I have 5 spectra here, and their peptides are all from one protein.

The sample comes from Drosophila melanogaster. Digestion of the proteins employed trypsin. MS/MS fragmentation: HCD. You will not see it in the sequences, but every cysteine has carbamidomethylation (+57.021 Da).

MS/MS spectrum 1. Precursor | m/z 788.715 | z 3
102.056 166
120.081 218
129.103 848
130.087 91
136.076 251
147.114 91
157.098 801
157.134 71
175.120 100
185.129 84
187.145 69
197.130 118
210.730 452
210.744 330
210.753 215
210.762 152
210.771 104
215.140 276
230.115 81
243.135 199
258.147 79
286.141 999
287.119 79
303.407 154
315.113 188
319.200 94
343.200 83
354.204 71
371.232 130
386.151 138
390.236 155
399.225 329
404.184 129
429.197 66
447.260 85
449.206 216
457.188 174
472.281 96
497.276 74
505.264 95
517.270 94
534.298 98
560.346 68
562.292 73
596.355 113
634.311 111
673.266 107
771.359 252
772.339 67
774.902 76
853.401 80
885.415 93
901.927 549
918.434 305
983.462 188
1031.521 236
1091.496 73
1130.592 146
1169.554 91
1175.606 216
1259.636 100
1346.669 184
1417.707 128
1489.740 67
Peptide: GVEIYPGCAASEVLFHEDGSVK
How sure: 0.99
Not ruled out: none in contention
Peak assignments: 102.056 immonium E; 120.081 immonium F; 129.103 a2+; 130.087 y1-NH3+; 136.076 immonium Y; 147.114 y1+; 157.098 b2+; 215.140 int EI-CO; 230.115 int AAS; 243.135 int EI; 258.147 a3+; 286.141 b3+; 315.113 int PGC; 371.232 a4+; 386.151 int PGCA; 390.236 y4+; 399.225 b4+; 457.188 int PGCAA; 505.264 y5+; 534.298 a5+; 562.292 b5+; 634.311 y6+; 771.359 y7+; 853.401 y16++; 901.927 y17++; 918.434 y8+; 983.462 y18++; 1031.521 y9+; 1130.592 y10+; 1259.636 y11+; 1346.669 y12+; 1417.707 y13+

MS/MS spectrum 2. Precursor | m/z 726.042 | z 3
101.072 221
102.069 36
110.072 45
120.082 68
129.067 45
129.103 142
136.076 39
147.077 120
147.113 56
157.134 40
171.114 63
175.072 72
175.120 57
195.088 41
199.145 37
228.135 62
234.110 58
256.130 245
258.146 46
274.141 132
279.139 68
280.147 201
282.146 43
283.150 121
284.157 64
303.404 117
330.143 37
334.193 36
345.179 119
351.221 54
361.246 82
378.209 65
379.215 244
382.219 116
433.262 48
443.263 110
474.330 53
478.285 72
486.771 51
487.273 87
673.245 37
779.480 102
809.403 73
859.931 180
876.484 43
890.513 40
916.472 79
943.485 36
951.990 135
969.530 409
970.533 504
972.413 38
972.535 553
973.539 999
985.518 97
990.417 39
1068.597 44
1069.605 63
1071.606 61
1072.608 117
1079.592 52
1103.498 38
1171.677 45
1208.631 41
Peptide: SSVALTGTNHEGDQPAHLTLK
How sure: 0.99
Not ruled out: none in contention
Peak assignments: 101.072 immonium Q; 110.072 immonium H; 129.103 y1-H2O+; 147.077 a2+; 147.113 y1+; 175.072 b2+; 256.130 b3-H2O+; 258.146 int SVA; 274.141 b3+; 345.179 b4+; 361.246 y3+; 474.330 y4+; 779.480 y7+; 809.403 y15++; 859.931 y16++; 890.513 y8-NH3+; 916.472 y17++; 943.485 y18-NH3++; 951.990 y18++; 1079.592 y10+; 1208.631 y11+

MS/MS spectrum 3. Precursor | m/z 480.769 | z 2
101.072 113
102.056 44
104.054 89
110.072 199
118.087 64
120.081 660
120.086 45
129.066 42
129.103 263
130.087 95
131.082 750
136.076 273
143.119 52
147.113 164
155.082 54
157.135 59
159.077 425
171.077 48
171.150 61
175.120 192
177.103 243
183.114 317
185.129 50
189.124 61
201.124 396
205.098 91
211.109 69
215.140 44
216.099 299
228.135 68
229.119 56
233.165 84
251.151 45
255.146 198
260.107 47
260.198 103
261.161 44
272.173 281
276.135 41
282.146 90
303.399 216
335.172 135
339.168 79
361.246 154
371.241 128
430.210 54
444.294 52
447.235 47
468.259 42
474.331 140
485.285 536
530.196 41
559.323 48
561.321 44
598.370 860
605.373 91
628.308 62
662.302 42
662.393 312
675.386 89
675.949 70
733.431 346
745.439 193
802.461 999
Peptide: SAGFLNVPR
How sure: 0.99
Not ruled out: none in contention
Peak assignments: 101.072 int AG-CO; 120.081 immonium F; 129.066 int AG; 131.082 a2+; 159.077 b2+; 175.120 y1+; 177.103 int GF-CO; 205.098 int GF; 216.099 b3+; 228.135 int LN; 233.165 int FL-CO; 255.146 y2-NH3+; 261.161 int FL; 272.173 y2+; 276.135 int AGF; 371.241 y3+; 468.259 y4-NH3+; 485.285 y4+; 598.370 y5+; 745.439 y6+; 802.461 y7+

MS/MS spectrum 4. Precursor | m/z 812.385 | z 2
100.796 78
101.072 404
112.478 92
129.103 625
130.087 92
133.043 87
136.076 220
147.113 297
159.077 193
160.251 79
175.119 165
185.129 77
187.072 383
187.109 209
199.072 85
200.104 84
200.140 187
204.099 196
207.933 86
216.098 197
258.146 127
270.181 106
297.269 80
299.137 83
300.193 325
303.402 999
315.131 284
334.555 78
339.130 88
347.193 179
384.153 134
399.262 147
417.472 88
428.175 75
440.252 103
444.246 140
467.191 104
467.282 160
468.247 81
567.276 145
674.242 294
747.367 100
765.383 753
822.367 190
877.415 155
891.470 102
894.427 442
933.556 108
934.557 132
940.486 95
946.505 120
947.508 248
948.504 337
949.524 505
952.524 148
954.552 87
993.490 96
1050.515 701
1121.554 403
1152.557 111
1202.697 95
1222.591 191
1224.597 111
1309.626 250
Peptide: DAQSTAGVEPTGYAEK
How sure: 0.99
Not ruled out: none in contention
Peak assignments: 101.072 immonium Q; 129.103 y1-H2O+; 130.087 y1-NH3+; 136.076 immonium Y; 147.113 y1+; 159.077 a2+; 187.072 b2+; 258.146 y2-H2O+; 315.131 b3+; 347.193 y3+; 384.153 b4-H2O+; 567.276 y5+; 747.367 y7-H2O+; 765.383 y7+; 894.427 y8+; 993.490 y9+; 1050.515 y10+; 1121.554 y11+; 1222.591 y12+; 1309.626 y13+

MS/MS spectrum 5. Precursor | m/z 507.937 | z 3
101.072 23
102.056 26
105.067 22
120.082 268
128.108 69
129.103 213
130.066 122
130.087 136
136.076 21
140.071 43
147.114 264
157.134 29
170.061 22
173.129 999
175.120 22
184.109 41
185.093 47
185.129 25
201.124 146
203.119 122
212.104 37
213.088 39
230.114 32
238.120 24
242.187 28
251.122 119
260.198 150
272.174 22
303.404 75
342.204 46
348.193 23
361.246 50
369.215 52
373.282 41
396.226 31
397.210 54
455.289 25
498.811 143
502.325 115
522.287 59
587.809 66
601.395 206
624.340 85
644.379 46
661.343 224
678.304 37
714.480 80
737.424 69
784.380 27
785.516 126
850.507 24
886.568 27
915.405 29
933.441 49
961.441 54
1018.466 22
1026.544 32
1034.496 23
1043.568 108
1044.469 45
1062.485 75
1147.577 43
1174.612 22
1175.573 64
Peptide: SIFMGGREPWTLK
How sure: 0.99
Not ruled out: none in contention
Peak assignments: 102.056 immonium E; 120.082 immonium F; 129.103 y1-H2O+; 130.087 y1-NH3+; 147.114 y1+; 173.129 a2+; 201.124 b2+; 242.187 y2-H2O+; 260.198 y2+; 348.193 b3+; 361.246 y3+; 522.287 y9++; 587.809 y10++; 644.379 y5+; 661.343 y11++; 1026.544 y9-NH3+; 1043.568 y9+; 1174.612 y10+

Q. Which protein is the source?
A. Electron transfer flavoprotein-ubiquinone oxidoreductase (Etf-QO, Q7JWF1).

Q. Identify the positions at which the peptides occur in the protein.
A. GVEIYPGCAASEVLFHEDGSVK (180-201), SAGFLNVPR (378-386), DAQSTAGVEPTGYAEK (411-426), SIFMGGREPWTLK (462-474), SSVALTGTNHEGDQPAHLTLK (507-527).

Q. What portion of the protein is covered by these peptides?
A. 81 of its 604 residues (13%).